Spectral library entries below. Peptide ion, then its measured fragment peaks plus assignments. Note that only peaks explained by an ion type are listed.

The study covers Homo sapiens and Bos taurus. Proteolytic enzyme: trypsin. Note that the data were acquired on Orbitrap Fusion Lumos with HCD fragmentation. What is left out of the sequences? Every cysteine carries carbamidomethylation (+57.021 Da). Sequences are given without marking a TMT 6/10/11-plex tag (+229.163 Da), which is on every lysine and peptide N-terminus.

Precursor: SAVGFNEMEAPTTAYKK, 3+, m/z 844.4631
120.080: 11.2 F immonium, 230.170: 91.5 tag ion, 244.092: 16.2 int(NE),
261.090: 11.1 int(EM), 289.207: 12.5 a1, 317.202: 27.9 b1,
360.244: 19.3 a2, 376.275: 44.3 y1, 388.239: 68.5 b2,
459.312: 20.2 a3, 487.307: 66.8 b3, 544.329: 69.8 b4,
633.894: 33.5 y7 2+, 634.395: 50.4 y7 2+ iso1, 663.402: 20.3 a5,
669.412: 18.9 y8 2+, 669.914: 25.1 y8 2+ iso1, 691.397: 58.0 b5,
733.533: 29.5 y2, 805.440: 61.0 b6, 838.794: 8.6 prec-NH3 3+,
891.512: 12.6 int(PTTAYK), 896.596: 30.0 y3, 906.487: 15.0 a7,
907.489: 15.9 a7 iso1, 934.482: 100.0 b7, 967.633: 25.6 y4,
1065.522: 28.3 b8, 1068.680: 19.5 y5, 1069.684: 21.7 y5 iso1,
1169.727: 16.0 y6, 1170.732: 18.0 y6 iso1, 1194.563: 33.2 b9,
1195.567: 46.0 b9 iso1, 1265.601: 23.0 b10, 1266.604: 29.6 b10 iso1,
1266.780: 84.2 y7, 1267.783: 89.3 y7 iso1, 1337.817: 11.8 y8,
1466.861: 7.0 y9, 1467.866: 11.7 y9 iso1
P(correct): 0.99